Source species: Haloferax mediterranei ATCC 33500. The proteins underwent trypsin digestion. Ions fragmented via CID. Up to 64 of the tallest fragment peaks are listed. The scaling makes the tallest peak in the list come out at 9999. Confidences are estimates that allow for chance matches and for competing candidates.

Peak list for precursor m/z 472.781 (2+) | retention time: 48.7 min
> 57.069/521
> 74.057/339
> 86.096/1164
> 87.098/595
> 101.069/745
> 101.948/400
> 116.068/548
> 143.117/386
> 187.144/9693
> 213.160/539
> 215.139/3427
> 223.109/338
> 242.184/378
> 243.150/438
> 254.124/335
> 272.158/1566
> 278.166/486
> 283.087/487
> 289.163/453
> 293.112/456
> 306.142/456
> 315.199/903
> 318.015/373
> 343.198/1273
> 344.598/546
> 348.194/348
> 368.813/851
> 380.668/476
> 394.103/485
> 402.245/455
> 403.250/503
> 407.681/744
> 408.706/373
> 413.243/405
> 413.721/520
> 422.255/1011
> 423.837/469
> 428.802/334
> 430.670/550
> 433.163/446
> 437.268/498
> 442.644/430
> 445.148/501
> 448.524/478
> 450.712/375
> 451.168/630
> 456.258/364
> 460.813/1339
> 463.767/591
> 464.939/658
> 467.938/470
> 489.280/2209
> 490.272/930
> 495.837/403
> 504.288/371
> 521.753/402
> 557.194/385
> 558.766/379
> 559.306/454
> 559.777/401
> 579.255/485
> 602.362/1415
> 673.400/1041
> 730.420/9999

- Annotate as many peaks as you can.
  y2 (289.16) | y3 (402.25) | y4 (489.28) | y5 (602.36) | y6 (673.40) | y7 (730.42) | y8 2+ (422.26) | b2 (215.14) | b3 (272.16) | b4 (343.20) | a2 (187.14) | immonium L/I (86.10)

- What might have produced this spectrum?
  TLGALSLNR (0.99)

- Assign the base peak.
  The signal at m/z 730.420 is annotated y7: the last 7 residues (GALSLNR), charge 1+.

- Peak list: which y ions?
  y2, y3, y4, y5, y6, y7 and y8.